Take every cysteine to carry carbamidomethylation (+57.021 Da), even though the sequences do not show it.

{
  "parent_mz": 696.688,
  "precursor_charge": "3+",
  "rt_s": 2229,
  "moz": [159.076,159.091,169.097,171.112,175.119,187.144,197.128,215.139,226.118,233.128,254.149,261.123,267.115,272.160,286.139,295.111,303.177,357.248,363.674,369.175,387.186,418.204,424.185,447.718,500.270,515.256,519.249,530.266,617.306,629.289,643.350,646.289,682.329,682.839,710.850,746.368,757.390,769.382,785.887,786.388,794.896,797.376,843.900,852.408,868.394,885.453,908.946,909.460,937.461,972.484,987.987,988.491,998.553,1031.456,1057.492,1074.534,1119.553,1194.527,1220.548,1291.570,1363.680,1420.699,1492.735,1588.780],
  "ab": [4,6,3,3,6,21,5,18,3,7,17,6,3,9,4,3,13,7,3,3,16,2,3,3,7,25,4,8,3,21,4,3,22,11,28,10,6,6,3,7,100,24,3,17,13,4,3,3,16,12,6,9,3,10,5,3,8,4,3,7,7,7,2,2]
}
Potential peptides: {"ITGLDPAGPFFSQNKPNER": "99%"}
Molecular formula: C93H142N26O29
Monoisotopic mass: 2087.0436 Da
Cleavages seen: 16 of 18
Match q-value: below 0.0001
Protein: Lipase domain-containing protein (NEZAVI_LOCUS15157, A0A9P0MX30)
Measured neutral mass: 2087.042 Da
Peaks accounted for:
  175.119 y1
  418.204 y3
  515.256 y4
  643.350 y5
  757.390 y6
  885.453 y7
  972.484 y8
  1119.553 y9
  1363.680 y11
  1420.699 y12
  710.850 y12^2
  746.368 y13^2
  1588.780 y14
  794.896 y14^2
  852.408 y15^2
  908.946 y16^2
  937.461 y17^2
  987.987 y18^2
  215.139 b2
  272.160 b3
  500.270 b5
  785.887 y14-H2O^2
  786.388 y14-NH3^2
  843.900 y15-NH3^2
  197.128 b2-H2O
  254.149 b3-H2O
  187.144 a2
  159.076 internal-TG
  169.097 internal-PA
  171.112 internal-GL
  226.118 internal-PAG
  286.139 internal-GLD
  387.186 internal-TGLD
  617.306 internal-PAGPFF
  988.491 y18^2+i

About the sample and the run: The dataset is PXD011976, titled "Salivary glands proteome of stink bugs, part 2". The sample material stems from Nezara viridula. Recorded for this sample: material: salivary glands; sex and stage: mature female; extract: soluble protein extract, trypsin digest. Proteolysis was carried out with trypsin. MS instrument: Q Exactive Plus.